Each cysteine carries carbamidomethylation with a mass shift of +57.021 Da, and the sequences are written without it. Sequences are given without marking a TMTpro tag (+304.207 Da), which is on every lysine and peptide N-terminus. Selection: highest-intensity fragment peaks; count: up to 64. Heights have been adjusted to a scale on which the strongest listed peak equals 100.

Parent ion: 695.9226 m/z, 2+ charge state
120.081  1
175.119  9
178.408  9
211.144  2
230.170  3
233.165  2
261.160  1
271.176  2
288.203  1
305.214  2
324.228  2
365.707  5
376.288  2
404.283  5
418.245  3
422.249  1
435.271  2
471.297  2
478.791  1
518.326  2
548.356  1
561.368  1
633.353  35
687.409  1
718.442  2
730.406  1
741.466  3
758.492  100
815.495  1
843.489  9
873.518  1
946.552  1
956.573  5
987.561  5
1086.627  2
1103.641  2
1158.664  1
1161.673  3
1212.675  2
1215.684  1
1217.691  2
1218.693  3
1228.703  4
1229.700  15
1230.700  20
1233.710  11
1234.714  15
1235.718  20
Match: VNDPLIFIR
Assignment confidence: 0.99
Competing matches: nothing close
Monoisotopic mass: 1389.8305 Da
Precursor mass error: +0.1 ppm
Matched intensity: 63%
Source protein: SOSS complex subunit B2 (NABP1, Q96AH0)
Residues: 4-12
Measured neutral mass: 1389.831 Da
Order not fixed by the main ion series: none
Marked peaks:
758.492 y6
633.353 b3
843.489 b5
175.119 y1
956.573 b6
987.561 y8
404.283 b1
418.245 y3-17
741.466 y6-17
1103.641 b7
471.297 PLIF internal
324.228 PLI internal
376.288 a1
435.271 y3
518.326 b2
305.214 cleaved tag
271.176 y2-17
233.165 IF-28 internal
211.144 PL internal
120.081 imm. F
548.356 y4
288.203 y2
687.409 precursor-17^2+
261.160 IF internal
730.406 b4
815.495 a5
873.518 y7

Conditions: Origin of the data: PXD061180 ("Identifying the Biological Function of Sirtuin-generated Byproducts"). The sample was obtained from Homo sapiens. Recorded for this sample: strain: HCT116; material: cell lysate; extract: soluble fraction after 48-58 °C heat gradient; multiplexed treatments: water control, O-acetyl-ADP-ribose, ADP-ribose, nicotinamide, NAD, AMP (1 mM each). The protease used was trypsin. Spectra from Orbitrap Fusion Lumos, fragmentation method HCD.